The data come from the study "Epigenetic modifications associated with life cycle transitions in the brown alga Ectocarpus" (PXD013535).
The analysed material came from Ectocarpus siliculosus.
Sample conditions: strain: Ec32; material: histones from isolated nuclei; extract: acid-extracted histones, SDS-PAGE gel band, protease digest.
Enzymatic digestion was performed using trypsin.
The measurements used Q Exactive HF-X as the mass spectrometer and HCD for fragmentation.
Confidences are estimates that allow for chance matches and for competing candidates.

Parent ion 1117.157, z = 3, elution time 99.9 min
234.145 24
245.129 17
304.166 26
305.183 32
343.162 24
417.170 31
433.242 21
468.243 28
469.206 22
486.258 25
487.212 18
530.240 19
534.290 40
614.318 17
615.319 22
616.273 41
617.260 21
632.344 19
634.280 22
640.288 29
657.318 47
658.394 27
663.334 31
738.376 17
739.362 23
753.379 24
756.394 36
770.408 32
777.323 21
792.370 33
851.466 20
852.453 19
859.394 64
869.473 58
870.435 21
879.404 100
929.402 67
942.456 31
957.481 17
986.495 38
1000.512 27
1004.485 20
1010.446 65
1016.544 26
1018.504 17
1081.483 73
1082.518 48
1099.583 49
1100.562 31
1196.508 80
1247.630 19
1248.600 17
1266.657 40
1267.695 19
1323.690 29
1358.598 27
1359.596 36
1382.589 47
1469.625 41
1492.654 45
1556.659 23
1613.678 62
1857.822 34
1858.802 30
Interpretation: NVEGSFPGDFTLGGNPFGSSWDAMSEETQASK
Match confidence: 0.99
Formula: C145H209N37O53S
Calculated monoisotopic mass: 3348.4517 Da
Backbone bonds with an ion: 18 of 31
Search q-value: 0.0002
Neutral mass: 3348.449 Da
Fragment matches:
234.145 24 y2
245.129 17 internal FP
304.166 26 unknown
305.183 32 y3
343.162 24 b3
417.170 31 unknown
433.242 21 y4
468.243 28 unknown
469.206 22 b5-H2O
486.258 25 unknown
487.212 18 b5
530.240 19 unknown
534.290 40 y5
614.318 17 unknown
615.319 22 unknown
616.273 41 b6-H2O
617.260 21 b6-NH3
632.344 19 unknown
634.280 22 b6
640.288 29 unknown
657.318 47 unknown
658.394 27 unknown
663.334 31 y6
738.376 17 unknown
739.362 23 unknown
753.379 24 unknown
756.394 36 unknown
770.408 32 unknown
777.323 21 unknown
792.370 33 y7
851.466 20 unknown
852.453 19 unknown
859.394 64 unknown
869.473 58 unknown
870.435 21 unknown
879.404 100 y8
929.402 67 y17++
942.456 31 unknown
957.481 17 unknown
986.495 38 unknown
1000.512 27 unknown
1004.485 20 unknown
1010.446 65 y9
1016.544 26 unknown
1018.504 17 unknown
1081.483 73 y10
1082.518 48 unknown
1099.583 49 unknown
1100.562 31 unknown
1196.508 80 y11
1247.630 19 unknown
1248.600 17 unknown
1266.657 40 unknown
1267.695 19 unknown
1323.690 29 unknown
1358.598 27 y26++
1359.596 36 unknown
1382.589 47 y12
1469.625 41 y13
1492.654 45 b15
1556.659 23 y14
1613.678 62 y15
1857.822 34 y17
1858.802 30 unknown